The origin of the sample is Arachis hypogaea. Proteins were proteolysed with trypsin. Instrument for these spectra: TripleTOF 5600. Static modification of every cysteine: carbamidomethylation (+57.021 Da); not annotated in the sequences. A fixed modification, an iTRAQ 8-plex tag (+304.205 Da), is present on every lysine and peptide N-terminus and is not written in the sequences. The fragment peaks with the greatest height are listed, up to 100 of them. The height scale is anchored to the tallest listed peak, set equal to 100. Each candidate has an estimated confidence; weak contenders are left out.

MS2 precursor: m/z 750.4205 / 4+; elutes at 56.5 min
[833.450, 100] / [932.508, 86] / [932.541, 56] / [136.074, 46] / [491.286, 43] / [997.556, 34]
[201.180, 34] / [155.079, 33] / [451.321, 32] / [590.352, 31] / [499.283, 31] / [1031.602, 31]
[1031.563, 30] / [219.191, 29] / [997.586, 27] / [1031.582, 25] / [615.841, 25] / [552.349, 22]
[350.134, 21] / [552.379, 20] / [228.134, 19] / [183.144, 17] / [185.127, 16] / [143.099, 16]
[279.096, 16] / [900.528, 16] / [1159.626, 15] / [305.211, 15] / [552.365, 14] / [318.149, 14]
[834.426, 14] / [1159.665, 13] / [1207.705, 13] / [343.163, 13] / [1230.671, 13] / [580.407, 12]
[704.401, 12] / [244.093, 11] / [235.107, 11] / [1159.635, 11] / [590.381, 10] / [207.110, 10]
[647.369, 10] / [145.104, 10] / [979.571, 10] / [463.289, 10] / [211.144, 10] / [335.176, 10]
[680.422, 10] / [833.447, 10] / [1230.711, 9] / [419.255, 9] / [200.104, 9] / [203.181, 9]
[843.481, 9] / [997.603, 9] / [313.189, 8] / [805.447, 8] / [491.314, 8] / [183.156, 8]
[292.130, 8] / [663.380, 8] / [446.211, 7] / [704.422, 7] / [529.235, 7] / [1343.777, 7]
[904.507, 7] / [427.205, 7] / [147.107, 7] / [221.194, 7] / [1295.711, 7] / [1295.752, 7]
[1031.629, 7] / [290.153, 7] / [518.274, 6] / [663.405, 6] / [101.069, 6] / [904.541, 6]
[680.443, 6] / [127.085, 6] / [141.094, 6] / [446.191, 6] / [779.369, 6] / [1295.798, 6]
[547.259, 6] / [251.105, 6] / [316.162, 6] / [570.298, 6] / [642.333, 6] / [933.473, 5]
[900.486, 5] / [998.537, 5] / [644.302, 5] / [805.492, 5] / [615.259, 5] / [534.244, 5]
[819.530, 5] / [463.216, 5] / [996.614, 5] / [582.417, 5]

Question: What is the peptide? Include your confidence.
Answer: WVGGEVVQALAYDVPIPGYQTK (0.99)

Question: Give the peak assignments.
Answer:
- immonium Y, 136.074
- int. GGE, 244.093
- cleaved tag, 305.211
- int. VGGE, 343.163
- int. AYD, 350.134
- y1, 451.321
- int. LAYD, 463.216
- a1, 463.289
- b1, 491.286
- y6++, 499.283
- y2, 552.365
- b2, 590.352
- y3-NH3, 663.405
- y3, 680.422
- b4, 704.401
- a5, 805.447
- b5, 833.447
- y4, 843.481
- b6, 932.508
- y6, 997.556
- b7, 1031.582
- b8, 1159.635
- y8, 1207.705
- b9, 1230.671
- b10, 1343.777